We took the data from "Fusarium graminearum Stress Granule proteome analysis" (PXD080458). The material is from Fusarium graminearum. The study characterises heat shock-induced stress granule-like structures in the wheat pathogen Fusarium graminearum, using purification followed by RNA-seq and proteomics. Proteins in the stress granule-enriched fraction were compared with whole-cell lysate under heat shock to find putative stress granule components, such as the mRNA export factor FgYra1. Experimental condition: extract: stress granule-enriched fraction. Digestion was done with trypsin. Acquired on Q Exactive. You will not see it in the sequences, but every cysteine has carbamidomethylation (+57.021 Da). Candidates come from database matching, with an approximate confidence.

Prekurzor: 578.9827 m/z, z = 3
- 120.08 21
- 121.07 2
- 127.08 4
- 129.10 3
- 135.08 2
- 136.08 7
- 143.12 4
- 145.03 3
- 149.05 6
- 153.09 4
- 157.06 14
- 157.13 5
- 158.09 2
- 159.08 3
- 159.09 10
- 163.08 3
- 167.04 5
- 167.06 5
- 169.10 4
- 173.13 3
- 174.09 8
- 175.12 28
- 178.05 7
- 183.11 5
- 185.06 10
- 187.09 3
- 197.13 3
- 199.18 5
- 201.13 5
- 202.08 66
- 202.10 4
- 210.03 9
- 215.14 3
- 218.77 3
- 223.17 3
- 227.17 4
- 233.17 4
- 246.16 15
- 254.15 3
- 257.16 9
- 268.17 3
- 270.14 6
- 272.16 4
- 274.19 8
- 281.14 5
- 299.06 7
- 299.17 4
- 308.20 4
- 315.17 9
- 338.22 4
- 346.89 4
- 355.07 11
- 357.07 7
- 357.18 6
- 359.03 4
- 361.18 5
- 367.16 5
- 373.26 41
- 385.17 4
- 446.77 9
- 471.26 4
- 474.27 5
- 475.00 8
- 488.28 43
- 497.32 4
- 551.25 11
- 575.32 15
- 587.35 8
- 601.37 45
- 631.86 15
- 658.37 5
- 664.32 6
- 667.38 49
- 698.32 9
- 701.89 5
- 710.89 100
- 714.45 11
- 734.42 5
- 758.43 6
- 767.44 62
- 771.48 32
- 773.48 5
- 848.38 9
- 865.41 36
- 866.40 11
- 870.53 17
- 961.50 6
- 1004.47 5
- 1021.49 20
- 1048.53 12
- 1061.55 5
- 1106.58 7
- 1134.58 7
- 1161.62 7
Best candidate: SNLSALAADVGLIDVVR plus a sodium ion in place of a proton (+21.982 Da), site not determined
Conf.: highly likely
Taxon: Gibberella zeae
Neutral mass: 1733.926 Da
Fragment matches: y1-NH3 = 158.09, SA internal = 159.08, a2 = 174.09, y1 = 175.12, b2-NH3 = 185.06, LI-CO internal = 199.18, b2 = 202.08, LI internal = 227.17, LSA-H2O internal = 254.15, y2-NH3 = 257.16, LSA internal = 272.16, y2 = 274.19, b3 = 315.17, y3 = 373.26, b4-NH3 = 385.17, y4-NH3 = 471.26, y4 = 488.28, y11++ = 575.32, y5 = 601.37, y12++ = 631.86, y13-H2O++ = 658.37, y13++ = 667.38, y14-H2O++ = 701.89, y14++ = 710.89, y6 = 714.45, y15-H2O++ = 758.43, y15++ = 767.44, y7 = 771.48, b9-NH3 = 848.38, b9 = 865.41, b11-NH3 = 1004.47, b11 = 1021.49, y10-NH3 = 1061.55, a12 = 1106.58, b12 = 1134.58